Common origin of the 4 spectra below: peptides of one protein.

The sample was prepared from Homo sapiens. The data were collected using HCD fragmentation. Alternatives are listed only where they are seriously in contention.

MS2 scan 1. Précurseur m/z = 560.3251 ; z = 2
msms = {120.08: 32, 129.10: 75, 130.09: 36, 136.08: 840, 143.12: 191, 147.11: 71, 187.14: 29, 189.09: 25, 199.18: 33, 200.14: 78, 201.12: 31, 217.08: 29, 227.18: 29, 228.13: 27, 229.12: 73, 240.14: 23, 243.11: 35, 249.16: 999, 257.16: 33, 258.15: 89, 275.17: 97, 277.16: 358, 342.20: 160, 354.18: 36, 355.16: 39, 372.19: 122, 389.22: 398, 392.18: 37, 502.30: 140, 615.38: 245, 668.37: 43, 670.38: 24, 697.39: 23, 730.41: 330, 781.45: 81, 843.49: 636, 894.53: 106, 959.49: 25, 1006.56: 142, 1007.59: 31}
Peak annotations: {"147.11": "y1 +K", "275.17": "y2 +Q", "389.22": "y3 +N", "502.30": "y4 +I", "615.38": "y5 +L", "730.41": "y6 +D", "843.49": "y7 +L", "1006.56": "y8 +Y", "277.16": "b2 +LY", "129.10": "y1-18", "130.09": "y1-17", "257.16": "y2-18", "258.15": "y2-17", "372.19": "y3-17", "249.16": "a2", "199.18": "internal LI-28", "200.14": "internal IN-28", "201.12": "internal LD-28", "227.18": "internal LI", "228.13": "internal IN", "229.12": "internal LD", "243.11": "internal NQ", "342.20": "internal LDL", "392.18": "internal YLD", "136.08": "Y immonium"}
Call: LYLDLINQK
Conf.: confident, 99%
Could also be: nothing close

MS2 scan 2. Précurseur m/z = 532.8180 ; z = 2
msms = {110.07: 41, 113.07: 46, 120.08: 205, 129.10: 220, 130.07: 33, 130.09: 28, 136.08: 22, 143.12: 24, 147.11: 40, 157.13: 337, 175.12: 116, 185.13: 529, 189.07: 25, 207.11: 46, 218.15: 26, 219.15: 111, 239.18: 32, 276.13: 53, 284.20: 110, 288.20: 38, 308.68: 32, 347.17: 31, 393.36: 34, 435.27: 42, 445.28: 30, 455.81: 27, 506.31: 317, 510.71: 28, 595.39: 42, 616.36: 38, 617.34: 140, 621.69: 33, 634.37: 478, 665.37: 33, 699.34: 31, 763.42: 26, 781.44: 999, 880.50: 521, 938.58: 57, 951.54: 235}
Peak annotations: {"175.12": "y1 +R", "288.20": "y2 +L", "435.27": "y3 +F", "506.31": "y4 +A", "634.37": "y5 +Q", "781.44": "y6 +F", "880.50": "y7 +V", "951.54": "y8 +A", "185.13": "b2 +LA", "284.20": "b3 +V", "617.34": "y5-17", "157.13": "a2", "276.13": "internal FQ", "347.17": "internal FQA", "120.08": "F immonium"}
Call: LAVFQAFLR
Conf.: confident, 99%
Could also be: nothing close

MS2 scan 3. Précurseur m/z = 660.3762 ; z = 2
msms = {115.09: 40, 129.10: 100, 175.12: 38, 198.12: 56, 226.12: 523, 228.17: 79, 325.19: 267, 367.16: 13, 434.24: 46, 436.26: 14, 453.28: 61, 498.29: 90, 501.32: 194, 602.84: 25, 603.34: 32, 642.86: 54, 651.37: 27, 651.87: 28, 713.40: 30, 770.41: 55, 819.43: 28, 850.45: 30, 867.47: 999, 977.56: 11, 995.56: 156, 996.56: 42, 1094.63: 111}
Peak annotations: {"175.12": "y1 +R", "501.32": "y5", "713.40": "y7 +PD", "770.41": "y8 +G", "867.47": "y9 +P", "434.24": "y9(2+)", "995.56": "y10 +K", "498.29": "y10(2+)", "1094.63": "y11 +V", "226.12": "b2 +PQ", "325.19": "b3 +V", "453.28": "b4 +K", "819.43": "b8", "850.45": "y9-17", "602.84": "y12-18(2+)", "603.34": "y12-17(2+)", "436.26": "b4-17", "198.12": "a2", "651.37": "precursor-18(2+)", "651.87": "precursor-17(2+)", "228.17": "internal VK", "367.16": "internal PGPD"}
Call: PQVKPGPDGGVLR
Conf.: confident, 99%
Could also be: nothing close

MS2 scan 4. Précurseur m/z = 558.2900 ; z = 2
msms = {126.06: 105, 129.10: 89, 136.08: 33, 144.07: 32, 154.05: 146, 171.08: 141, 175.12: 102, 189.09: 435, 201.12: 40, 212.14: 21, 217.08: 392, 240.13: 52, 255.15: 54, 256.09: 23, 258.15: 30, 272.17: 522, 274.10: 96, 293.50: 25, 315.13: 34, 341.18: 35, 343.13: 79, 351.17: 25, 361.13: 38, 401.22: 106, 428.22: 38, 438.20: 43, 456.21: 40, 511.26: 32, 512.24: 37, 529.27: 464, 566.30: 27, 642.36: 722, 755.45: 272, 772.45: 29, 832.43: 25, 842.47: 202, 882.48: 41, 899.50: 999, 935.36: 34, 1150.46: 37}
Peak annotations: {"175.12": "y1 +R", "272.17": "y2 +P", "401.22": "y3 +E", "529.27": "y4 +Q", "642.36": "y5 +L", "755.45": "y6 +L", "842.47": "y7 +S", "899.50": "y8 +G", "217.08": "b2 +SE", "274.10": "b3 +G", "361.13": "b4 +S", "255.15": "y2-17", "511.26": "y4-18", "512.24": "y4-17", "256.09": "b3-18", "343.13": "b4-18", "456.21": "b5-18", "189.09": "a2", "201.12": "internal SL", "240.13": "internal GSL-18", "258.15": "internal GSL"}
Call: SEGSLLQEPR
Conf.: confident, 99%
Could also be: nothing close

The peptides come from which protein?
Regulator of G-protein signaling 3 (RGS3, P49796).

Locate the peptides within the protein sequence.
PQVKPGPDGGVLR (377-389), SEGSLLQEPR (943-952), LAVFQAFLR (1084-1092), LYLDLINQK (1184-1192).

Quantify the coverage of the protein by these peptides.
They account for 41 of the protein's 1198 residues (3%).